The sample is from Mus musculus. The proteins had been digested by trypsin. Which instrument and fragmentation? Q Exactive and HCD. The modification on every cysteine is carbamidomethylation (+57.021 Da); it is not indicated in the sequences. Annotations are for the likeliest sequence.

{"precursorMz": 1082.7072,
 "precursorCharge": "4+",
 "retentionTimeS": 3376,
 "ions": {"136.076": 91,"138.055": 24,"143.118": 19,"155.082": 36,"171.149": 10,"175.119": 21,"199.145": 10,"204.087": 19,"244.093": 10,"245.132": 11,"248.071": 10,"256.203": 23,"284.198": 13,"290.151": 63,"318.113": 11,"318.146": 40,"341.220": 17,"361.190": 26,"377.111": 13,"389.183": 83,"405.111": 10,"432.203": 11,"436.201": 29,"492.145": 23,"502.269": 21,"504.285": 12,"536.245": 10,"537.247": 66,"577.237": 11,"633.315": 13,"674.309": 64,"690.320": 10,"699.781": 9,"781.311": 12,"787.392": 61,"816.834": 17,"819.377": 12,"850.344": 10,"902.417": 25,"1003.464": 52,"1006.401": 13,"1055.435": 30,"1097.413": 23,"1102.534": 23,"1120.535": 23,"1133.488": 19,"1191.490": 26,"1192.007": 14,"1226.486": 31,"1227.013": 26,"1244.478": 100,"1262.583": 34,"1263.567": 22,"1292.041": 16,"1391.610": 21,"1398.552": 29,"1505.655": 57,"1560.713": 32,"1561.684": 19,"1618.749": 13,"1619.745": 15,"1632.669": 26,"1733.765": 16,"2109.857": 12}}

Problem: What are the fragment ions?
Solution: y1 +R at 175.119, y3 +CT at 436.201, y4 +T at 537.247, y5 +H at 674.309, y6 +L at 787.392, y7 +D at 902.417, y8 +T at 1003.464, y9 +V at 1102.534, y10 +C at 1262.583, y11 +E at 1391.610, y12 +N at 1505.655, y13 +I at 1618.749, y14 +D at 1733.765, y17 +SCE at 2109.857, y17^2 at 1055.435, y19^2 +GV at 1133.488, y22^2 +MAD at 1292.041, b2 +VV at 199.145, b7 at 690.320, b8 +C at 850.344, b10 +SC at 1097.413, b11 +F at 1244.478, b13 +PG at 1398.552, b15 +YA at 1632.669, b11-H2O at 1226.486, a2 at 171.149, int(PG) at 155.082, int(NE) at 244.093, int(FP) at 245.132, int(CS) at 248.071, int(MAD) at 318.113, int(PGY) at 318.146, int(PGYA) at 389.183, int(CED) at 405.111, int(SCED) at 492.145, int(PGYAI) at 502.269, imm(Y) at 136.076, y13+i at 1619.745

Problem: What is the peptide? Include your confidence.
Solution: VVGDTAM[Oxidation]CSCFPGYAIMADGVSCEDINECVTDLHTCTR
Chance of being right: 99%

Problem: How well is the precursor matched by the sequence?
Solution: Theoretical m/z = 1082.7014, thus error = +5.4 ppm.

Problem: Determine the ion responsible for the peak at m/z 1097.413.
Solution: The peak at m/z 1097.413 is b10: the first 10 residues (VVGDTAMCSC), charge 1+.

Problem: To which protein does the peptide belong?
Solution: Isoform 2 of Fibulin-2 (Fbln2, P37889-2), residues 685 to 722 (other genes whose proteins hold it: 1).

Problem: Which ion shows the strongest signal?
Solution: The peak at m/z 1244.478 comes from b11, that is, the first 11 residues (VVGDTAMCSCF), charge 1+.